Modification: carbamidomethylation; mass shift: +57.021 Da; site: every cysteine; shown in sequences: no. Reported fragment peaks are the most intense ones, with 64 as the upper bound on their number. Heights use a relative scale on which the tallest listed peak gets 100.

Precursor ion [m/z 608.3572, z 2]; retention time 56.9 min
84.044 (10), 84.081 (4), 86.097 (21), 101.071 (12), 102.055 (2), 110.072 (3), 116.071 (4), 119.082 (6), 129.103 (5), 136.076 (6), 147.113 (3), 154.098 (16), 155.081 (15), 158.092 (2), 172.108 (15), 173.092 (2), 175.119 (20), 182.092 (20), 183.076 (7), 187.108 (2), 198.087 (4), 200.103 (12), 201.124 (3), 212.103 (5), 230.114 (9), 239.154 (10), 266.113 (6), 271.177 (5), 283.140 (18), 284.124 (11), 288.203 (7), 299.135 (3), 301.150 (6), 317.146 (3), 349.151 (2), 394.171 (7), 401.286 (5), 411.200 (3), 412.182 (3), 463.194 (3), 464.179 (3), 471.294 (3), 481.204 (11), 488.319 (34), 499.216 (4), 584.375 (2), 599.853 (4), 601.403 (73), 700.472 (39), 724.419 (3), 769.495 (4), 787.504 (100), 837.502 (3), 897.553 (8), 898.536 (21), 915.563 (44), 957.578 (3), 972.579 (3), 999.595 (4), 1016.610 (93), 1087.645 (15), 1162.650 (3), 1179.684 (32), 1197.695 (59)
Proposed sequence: QATQSVLSLLR
Confidence in the match: 0.99
Chemical formula: C52H94N16O17; Calculated mass: 1214.6983 Da; Precursor error: +1.3 ppm; Share of listed intensity explained: 76%; Cleavages seen: 10 of 10; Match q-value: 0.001; From protein: Flagellar filament 33 kDa core protein (P21989); Neutral mass: 1214.700 Da; Order not shown by the fragments: none
Labelled peaks:
y1: 175.119
y2: 288.203
y3: 401.286
y4: 488.319
y5: 601.403
y6: 700.472
y7: 787.504
y8: 915.563
y9: 1016.610
y10: 1087.645
b2: 200.103
b3: 301.150
y1-NH3: 158.092
y2-NH3: 271.177
y4-NH3: 471.294
y5-NH3: 584.375
y7-H2O: 769.495
y8-H2O: 897.553
y8-NH3: 898.536
b2-H2O: 182.092
b2-NH3: 183.076
b3-H2O: 283.140
b3-NH3: 284.124
b4-H2O: 411.200
b4-NH3: 412.182
b5-NH3: 499.216
a1: 101.071
a2: 172.108
int AT-H2O: 155.081
int AT: 173.092
int SV: 187.108
int LS: 201.124
int TQ-H2O: 212.103
int TQ: 230.114
int TQS-H2O: 299.135
int TQS: 317.146
Q-NH3 immonium: 84.044
L/I immonium: 86.097

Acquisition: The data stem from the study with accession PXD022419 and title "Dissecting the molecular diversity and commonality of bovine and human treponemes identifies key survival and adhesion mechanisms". The protease used was trypsin. MS/MS acquired on Q Exactive.